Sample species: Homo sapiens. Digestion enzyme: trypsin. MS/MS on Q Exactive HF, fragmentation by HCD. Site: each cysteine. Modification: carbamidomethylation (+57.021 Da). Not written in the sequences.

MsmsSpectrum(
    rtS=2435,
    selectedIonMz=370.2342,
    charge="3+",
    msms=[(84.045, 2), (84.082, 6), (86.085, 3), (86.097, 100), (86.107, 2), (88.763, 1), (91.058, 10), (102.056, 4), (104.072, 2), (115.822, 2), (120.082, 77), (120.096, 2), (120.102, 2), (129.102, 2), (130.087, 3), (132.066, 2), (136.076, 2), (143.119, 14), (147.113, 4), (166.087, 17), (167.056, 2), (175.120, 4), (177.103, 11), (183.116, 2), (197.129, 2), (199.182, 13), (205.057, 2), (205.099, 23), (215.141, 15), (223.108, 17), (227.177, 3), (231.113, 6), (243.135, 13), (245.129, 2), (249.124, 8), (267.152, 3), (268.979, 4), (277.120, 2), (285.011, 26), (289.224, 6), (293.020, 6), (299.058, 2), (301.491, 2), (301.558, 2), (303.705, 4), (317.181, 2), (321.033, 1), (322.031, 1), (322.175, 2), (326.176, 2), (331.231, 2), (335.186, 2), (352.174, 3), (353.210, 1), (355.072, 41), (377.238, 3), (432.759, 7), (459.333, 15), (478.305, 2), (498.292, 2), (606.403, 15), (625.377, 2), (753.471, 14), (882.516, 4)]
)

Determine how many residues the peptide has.
Length: 9 residues.

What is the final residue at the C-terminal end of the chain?
The residue is lysine (K).

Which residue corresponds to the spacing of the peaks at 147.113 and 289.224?
The gap comes to 142.111. The residue that fits is lysine (K) with methylation, residue mass 142.111.

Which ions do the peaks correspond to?
y1 = 147.113, y2 = 289.224, y4 = 459.333, y5 = 606.403, y5++ = 303.705, y6 = 753.471, y6++ = 377.238, y7 = 882.516, b2 = 227.177, y1-H2O = 129.102, y1-NH3 = 130.087, y7-H2O++ = 432.759, a2 = 199.182, internal FG-CO = 177.103, internal FG = 205.099, internal LE-CO = 215.141, internal LE = 243.135, internal EF-CO = 249.124, internal EF = 277.120, imm E-H2O = 84.045, imm K-NH3 = 84.082, imm L/I = 86.097, imm E = 102.056, imm F = 120.082

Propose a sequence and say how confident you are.
ILEFFGLK(+14.02)K (0.90)

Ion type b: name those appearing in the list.
b2.

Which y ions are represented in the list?
y1, y2, y4, y5, y6 and y7.

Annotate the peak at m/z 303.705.
m/z 303.705 is labelled y5++, which refers to the last 5 residues (FGLKK), charge 2+.

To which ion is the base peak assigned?
Peak at m/z 86.097, assigned imm L/I: the immonium ion of leucine or isoleucine.